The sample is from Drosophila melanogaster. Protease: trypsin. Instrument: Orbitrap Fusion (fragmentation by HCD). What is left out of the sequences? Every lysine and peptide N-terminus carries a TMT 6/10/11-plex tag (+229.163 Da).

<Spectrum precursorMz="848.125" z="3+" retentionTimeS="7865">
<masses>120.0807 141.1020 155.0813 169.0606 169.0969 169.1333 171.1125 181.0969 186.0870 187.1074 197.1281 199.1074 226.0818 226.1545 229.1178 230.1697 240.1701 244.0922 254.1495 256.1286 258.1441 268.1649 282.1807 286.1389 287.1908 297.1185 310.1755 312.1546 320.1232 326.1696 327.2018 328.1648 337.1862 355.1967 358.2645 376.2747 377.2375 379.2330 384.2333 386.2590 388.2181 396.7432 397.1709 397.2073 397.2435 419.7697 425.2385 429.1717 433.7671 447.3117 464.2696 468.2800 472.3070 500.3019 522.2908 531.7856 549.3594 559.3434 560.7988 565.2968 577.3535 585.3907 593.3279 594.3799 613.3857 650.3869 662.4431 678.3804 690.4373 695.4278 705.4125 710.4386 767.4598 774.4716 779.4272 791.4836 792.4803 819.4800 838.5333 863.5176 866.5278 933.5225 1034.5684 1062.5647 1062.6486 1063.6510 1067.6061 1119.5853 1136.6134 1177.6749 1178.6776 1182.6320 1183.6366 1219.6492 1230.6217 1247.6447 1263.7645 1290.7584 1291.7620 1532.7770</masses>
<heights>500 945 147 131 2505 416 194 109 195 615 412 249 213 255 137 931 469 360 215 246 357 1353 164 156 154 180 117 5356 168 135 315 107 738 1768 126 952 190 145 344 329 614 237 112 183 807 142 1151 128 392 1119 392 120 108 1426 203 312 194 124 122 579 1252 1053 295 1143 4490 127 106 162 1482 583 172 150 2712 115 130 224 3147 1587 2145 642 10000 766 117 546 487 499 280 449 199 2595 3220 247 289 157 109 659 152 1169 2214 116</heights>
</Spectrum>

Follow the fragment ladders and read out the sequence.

The precursor m/z of 848.125 at charge 3+ translates to a neutral mass of 2541.353 Da.

For the y series, read from the C-terminus and start from water plus a proton (19.018):
y1 376.2747: +357.2569 = K(+229.16)
y2 447.3117: +71.0370 = A
y3 594.3799: +147.0682 = F
y4 695.4278: +101.0479 = T
y5 792.4803: +97.0525 = P
y6 863.5176: +71.0373 = A
y8 1067.6061: +204.0885 = a gap (could be F + G, in either order)
y9 1182.6320: +115.0259 = D
From the end of the y ladder to the whole peptide (MH+): 1359.73 = a stretch of undetermined residues

b series read N-terminus first; origin at a proton (1.007):
b1 377.2375: +376.2302 = F with the terminal +229.16
b2 464.2696: +87.0321 = S
b3 577.3535: +113.0839 = L/I
b4 690.4373: +113.0838 = L/I
b5 819.4800: +129.0427 = E
b6 933.5225: +114.0425 = N
b7 1062.5647: +129.0422 = E
b8 1119.5853: +57.0206 = G
b9 1247.6447: +128.0594 = Q
b 1532.7770: +285.1323 = a gap (could be E + R, or V + W, in either order)

b 1247.6447 plus y 1182.6320 differs from the neutral mass plus two protons by 113.09 = L/I
b 1532.7770 plus y 1067.6061 differs from the neutral mass plus two protons by 57.02 = G
b 1532.7770 plus y 863.5176 differs from the neutral mass plus two protons by 147.07 = F

Peptide: FSLLENEGQIDGFAPTFAK | calculated mass: 2541.352 Da. Note that the steps do not separate L from I.

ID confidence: 0.99
Ion assignments: 792.4803 y5, 819.4800 b5, 690.4373 b4, 577.3535 b3, 594.3799 y3, 447.3117 y2, 376.2747 y1, 230.1697 tag ion, 933.5225 b6, 1247.6447 b9, 863.5176 y6, 695.4278 y4, 1062.5647 b7, 120.0807 immonium F, 1119.5853 b8, 464.2696 b2, 1183.6366 y9+i, 1067.6061 y8, 1182.6320 y9, 396.7432 y5^2, 791.4836 a5, 549.3594 a3, 377.2375 b1, 320.1232 DGF internal, 1219.6492 a9, 286.1389 IDG internal, 429.1717 NEGQ internal, 358.2645 y1-H2O, 559.3434 b3-H2O, 1034.5684 a7, 1532.7770 b12, 774.4716 y5-H2O, 1230.6217 b9-NH3, 662.4431 a4